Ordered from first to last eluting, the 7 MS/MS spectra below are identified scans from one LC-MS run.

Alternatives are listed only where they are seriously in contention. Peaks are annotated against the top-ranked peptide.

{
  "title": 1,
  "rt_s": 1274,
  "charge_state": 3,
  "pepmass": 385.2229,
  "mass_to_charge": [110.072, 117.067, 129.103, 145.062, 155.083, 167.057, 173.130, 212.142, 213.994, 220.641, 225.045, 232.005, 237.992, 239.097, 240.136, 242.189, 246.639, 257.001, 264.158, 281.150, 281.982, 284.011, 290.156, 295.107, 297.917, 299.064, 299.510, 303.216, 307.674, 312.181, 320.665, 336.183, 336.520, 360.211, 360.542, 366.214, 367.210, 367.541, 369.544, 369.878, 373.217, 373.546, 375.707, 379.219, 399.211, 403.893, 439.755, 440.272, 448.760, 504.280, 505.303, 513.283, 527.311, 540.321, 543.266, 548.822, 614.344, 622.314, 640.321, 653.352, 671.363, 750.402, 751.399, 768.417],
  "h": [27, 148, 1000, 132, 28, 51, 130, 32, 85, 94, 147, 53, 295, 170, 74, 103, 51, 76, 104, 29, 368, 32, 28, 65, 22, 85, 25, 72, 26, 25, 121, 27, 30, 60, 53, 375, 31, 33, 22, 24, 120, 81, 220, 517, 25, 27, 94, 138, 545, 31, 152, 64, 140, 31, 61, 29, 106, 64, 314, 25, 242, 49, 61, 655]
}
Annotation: 303.216 = y2 +RK, 440.272 = y3 +H, 220.641 = y3(2+), 527.311 = y4 +S, 264.158 = y4(2+), 614.344 = y5 +S, 307.674 = y5(2+), 671.363 = y6 +G, 336.183 = y6(2+), 768.417 = y7 +P, 448.760 = y8(2+) +K, 299.510 = y8(3+), 505.303 = y9(2+) +L, 548.822 = y10(2+) +S, 366.214 = y10(3+), 145.062 = b2 +GS, 540.321 = b6, 504.280 = b10(2+), 129.103 = y1-H2O, 653.352 = y6-H2O, 750.402 = y7-H2O, 751.399 = y7-NH3, 375.707 = y7-H2O(2+), 439.755 = y8-H2O(2+), 240.136 = b3-H2O, 117.067 = a2, 379.219 = precursor-H2O(3+), 155.083 = int(PG), 242.189 = int(LK), 622.314 = int(PGSSHR), 110.072 = immonium H
Best hit: GSLKPGSSHRK
Conf.: very high
Explained intensity: 66%; From protein: Tyrosine-protein kinase BTK (BTK, Q06187)

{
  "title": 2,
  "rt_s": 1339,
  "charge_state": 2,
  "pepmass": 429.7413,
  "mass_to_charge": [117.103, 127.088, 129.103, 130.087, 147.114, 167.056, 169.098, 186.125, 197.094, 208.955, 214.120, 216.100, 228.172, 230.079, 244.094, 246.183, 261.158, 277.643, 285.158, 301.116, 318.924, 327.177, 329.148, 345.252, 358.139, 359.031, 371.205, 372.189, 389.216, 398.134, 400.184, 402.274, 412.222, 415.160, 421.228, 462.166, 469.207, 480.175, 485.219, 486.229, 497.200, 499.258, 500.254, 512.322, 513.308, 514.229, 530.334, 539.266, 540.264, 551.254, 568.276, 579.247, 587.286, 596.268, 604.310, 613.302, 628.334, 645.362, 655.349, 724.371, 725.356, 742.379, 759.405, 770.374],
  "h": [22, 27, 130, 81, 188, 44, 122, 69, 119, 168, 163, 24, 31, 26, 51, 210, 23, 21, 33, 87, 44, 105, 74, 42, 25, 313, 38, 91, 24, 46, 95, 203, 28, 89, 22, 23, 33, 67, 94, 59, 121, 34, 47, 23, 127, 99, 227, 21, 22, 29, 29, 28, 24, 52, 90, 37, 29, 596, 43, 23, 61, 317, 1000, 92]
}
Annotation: 147.114 = y1 +K, 246.183 = y2 +V, 345.252 = y3 +V, 402.274 = y4 +G, 530.334 = y5 +Q, 645.362 = y6 +D, 759.405 = y7 +N, 214.120 = b2 +VN, 329.148 = b3 +D, 514.229 = b5 +QG, 613.302 = b6 +V, 129.103 = y1-H2O, 130.087 = y1-NH3, 228.172 = y2-H2O, 513.308 = y5-NH3, 628.334 = y6-NH3, 742.379 = y7-NH3, 371.205 = y7-H2O(2+), 197.094 = b2-NH3, 497.200 = b5-NH3, 596.268 = b6-NH3, 186.125 = a2, 421.228 = precursor-NH3(2+), 216.100 = int(DQ-CO), 230.079 = int(ND), 244.094 = int(DQ), 285.158 = int(QGV), 301.116 = int(DQG), 358.139 = int(NDQ), 400.184 = int(DQGV), 415.160 = int(NDQG)
Best hit: VNDQGVVK
Conf.: very high
Explained intensity: 70%; From protein: Tyrosine-protein kinase BTK (BTK, Q06187)

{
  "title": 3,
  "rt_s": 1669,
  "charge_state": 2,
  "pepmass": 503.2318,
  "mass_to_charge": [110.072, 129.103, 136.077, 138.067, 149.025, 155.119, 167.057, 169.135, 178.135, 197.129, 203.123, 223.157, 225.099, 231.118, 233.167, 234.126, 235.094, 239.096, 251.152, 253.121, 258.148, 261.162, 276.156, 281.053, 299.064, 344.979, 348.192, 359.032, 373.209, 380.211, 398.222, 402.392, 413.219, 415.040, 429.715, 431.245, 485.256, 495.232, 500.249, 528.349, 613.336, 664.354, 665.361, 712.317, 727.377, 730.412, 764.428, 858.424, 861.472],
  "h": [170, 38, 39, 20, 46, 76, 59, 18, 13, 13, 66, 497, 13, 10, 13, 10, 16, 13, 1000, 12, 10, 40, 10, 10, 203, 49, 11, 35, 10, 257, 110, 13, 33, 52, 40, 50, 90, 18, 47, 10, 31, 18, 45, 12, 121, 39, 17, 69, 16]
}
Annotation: 276.156 = y2 +EK, 413.219 = y3 +H, 500.249 = y4 +S, 613.336 = y5 +L, 727.377 = y6 +N, 858.424 = y7 +M, 429.715 = y7(2+), 129.103 = y1-H2O, 258.148 = y2-H2O, 110.072 = immonium H
Best hit: M(ox)MNLSHEK
Conf.: high
Explained intensity: 16%; From protein: Tyrosine-protein kinase BTK (BTK, Q06187)

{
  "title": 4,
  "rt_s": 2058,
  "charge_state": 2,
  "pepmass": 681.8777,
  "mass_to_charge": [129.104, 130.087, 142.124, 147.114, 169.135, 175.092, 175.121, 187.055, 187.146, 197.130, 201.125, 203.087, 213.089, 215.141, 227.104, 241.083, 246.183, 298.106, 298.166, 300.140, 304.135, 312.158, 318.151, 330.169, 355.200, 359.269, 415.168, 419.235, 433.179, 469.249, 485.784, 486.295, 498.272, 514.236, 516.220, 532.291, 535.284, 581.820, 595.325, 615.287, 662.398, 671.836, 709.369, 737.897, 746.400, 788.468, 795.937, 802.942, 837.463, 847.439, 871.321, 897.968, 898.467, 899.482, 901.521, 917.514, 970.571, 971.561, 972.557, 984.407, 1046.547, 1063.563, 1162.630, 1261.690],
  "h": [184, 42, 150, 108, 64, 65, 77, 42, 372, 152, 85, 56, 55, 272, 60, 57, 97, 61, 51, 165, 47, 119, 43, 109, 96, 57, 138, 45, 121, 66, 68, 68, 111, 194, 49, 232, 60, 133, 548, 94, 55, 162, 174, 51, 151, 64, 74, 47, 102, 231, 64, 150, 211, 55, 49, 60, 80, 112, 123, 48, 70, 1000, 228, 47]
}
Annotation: 175.121 = y1 +R, 498.272 = y4 +PPE, 595.325 = y5 +P, 709.369 = y6 +N, 837.463 = y7 +K, 419.235 = y7(2+), 1063.563 = y9 +PE, 1162.630 = y10 +V, 581.820 = y10(2+), 201.125 = b2 +TV, 355.200 = int(PEK)
Best hit: TVVPEKNPPPER
Conf.: very high
Explained intensity: 32%; From protein: Tyrosine-protein kinase BTK (BTK, Q06187)

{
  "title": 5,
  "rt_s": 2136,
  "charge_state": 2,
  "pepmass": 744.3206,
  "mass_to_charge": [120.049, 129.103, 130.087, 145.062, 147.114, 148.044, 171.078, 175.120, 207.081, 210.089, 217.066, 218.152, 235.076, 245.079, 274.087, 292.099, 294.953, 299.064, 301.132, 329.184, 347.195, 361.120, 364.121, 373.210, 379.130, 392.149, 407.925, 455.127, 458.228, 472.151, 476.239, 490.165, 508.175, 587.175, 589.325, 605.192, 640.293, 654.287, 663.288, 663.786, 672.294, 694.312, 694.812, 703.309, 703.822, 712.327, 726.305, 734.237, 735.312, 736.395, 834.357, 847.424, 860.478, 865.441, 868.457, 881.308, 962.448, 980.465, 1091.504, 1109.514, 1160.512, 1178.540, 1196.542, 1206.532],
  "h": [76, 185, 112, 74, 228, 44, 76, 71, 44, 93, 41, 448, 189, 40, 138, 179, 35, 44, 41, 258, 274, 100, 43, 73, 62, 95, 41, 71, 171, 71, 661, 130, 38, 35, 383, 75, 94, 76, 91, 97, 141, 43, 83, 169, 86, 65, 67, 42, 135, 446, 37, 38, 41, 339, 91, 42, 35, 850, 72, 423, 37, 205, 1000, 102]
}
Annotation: 147.114 = y1 +K, 218.152 = y2 +A, 347.195 = y3 +E, 476.239 = y4 +E, 589.325 = y5 +I, 736.395 = y6 +F, 865.441 = y7 +E, 980.465 = y8 +D, 1109.514 = y9 +E, 1196.542 = y10 +S, 672.294 = y11(2+) +M(ox), 145.062 = b2 +GS, 292.099 = b3 +M(ox), 379.130 = b4 +S, 508.175 = b5 +E, 129.103 = y1-H2O, 130.087 = y1-NH3, 329.184 = y3-H2O, 458.228 = y4-H2O, 847.424 = y7-H2O, 962.448 = y8-H2O, 1091.504 = y9-H2O, 1178.540 = y10-H2O, 640.293 = y11-CH4SO(2+), 663.288 = y11-H2O(2+), 663.786 = y11-NH3(2+), 274.087 = b3-H2O, 361.120 = b4-H2O, 490.165 = b5-H2O, 605.192 = b6-H2O, 734.237 = b7-H2O, 881.308 = b8-H2O, 735.312 = precursor-H2O(2+), 207.081 = int(SM(ox)-CO), 217.066 = int(SM(ox)-H2O), 235.076 = int(SM(ox)), 245.079 = int(ED), 364.121 = int(M(ox)SE), 392.149 = int(DEF)
Best hit: GSM(ox)SEDEFIEEAK
Conf.: very high
Explained intensity: 83%; From protein: Tyrosine-protein kinase BTK (BTK, Q06187)

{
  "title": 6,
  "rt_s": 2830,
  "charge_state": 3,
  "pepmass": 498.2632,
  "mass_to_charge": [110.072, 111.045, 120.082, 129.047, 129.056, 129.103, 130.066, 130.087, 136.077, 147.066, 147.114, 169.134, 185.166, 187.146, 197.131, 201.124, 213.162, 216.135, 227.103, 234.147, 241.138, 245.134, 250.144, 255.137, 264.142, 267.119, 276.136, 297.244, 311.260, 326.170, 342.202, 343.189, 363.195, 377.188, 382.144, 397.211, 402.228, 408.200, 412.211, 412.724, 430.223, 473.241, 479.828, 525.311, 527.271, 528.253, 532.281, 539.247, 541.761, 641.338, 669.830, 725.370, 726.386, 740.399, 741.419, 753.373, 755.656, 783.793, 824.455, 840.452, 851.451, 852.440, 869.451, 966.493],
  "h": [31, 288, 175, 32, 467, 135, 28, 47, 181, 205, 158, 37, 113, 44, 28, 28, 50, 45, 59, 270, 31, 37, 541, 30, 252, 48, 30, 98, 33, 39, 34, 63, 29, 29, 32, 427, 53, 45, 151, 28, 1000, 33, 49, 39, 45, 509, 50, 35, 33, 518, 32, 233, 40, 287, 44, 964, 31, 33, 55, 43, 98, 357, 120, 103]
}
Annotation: 147.114 = y1 +K, 234.147 = y2 +S, 397.211 = y3 +Y, 528.253 = y4 +M, 641.338 = y5 +L, 740.399 = y6 +V, 869.451 = y7 +E, 966.493 = y8 +P, 532.281 = y9(2+) +P, 343.189 = b2 +RW, 430.223 = b3 +S, 527.271 = b4 +P, 264.142 = b4(2+), 753.373 = b6 +PE, 377.188 = b6(2+), 852.440 = b7 +V, 129.103 = y1-H2O, 130.087 = y1-NH3, 216.135 = y2-H2O, 412.211 = b3-H2O, 255.137 = b4-H2O(2+), 402.228 = a3, 185.166 = int(VL-CO), 213.162 = int(VL), 227.103 = int(PE), 245.134 = int(LM), 342.202 = int(EVL), 382.144 = int(MYS), 408.200 = int(LMY), 136.077 = immonium Y
Best hit: RWSPPEVLMYSK
Conf.: very high
Explained intensity: 67%; From protein: Tyrosine-protein kinase BTK (BTK, Q06187)

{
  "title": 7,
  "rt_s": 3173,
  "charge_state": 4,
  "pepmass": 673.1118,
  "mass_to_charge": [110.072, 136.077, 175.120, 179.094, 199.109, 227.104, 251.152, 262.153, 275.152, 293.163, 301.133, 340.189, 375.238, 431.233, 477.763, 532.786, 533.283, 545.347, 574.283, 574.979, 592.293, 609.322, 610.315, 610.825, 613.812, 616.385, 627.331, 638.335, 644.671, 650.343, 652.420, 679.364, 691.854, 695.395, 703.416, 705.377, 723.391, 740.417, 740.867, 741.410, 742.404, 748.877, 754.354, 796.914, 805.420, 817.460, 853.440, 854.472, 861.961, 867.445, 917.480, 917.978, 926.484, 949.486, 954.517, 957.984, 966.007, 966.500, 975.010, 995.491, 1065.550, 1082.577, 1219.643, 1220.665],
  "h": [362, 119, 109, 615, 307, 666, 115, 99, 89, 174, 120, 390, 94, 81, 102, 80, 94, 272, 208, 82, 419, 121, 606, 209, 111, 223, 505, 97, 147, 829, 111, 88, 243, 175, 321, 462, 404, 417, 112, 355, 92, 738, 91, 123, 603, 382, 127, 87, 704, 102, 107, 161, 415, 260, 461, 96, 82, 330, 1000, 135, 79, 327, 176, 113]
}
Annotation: 175.120 = y1 +R, 375.238 = y3 +VT, 545.347 = y5 +GL, 616.385 = y6 +A, 748.877 = y13(2+), 805.420 = y14(2+) +I, 861.961 = y15(2+) +I, 574.979 = y15(3+), 926.484 = y16(2+) +E, 975.010 = y17(2+) +P, 650.343 = y17(3+), 741.410 = b7, 796.914 = y14-NH3(2+), 853.440 = y15-NH3(2+), 917.480 = y16-H2O(2+), 917.978 = y16-NH3(2+), 966.007 = y17-H2O(2+), 966.500 = y17-NH3(2+), 610.315 = b6-H2O, 723.391 = b7-H2O, 949.486 = b9-H2O, 867.445 = b15-NH3(2+), 110.072 = immonium H, 136.077 = immonium Y
Best hit: KHAFGSIPEIIEYHKHN(deam)AAGLVTR
Conf.: high
Explained intensity: 48%; From protein: Tyrosine-protein kinase Tec (TEC, P42680)

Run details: Sample source (organism): Homo sapiens. MS2 fragmentation method: HCD.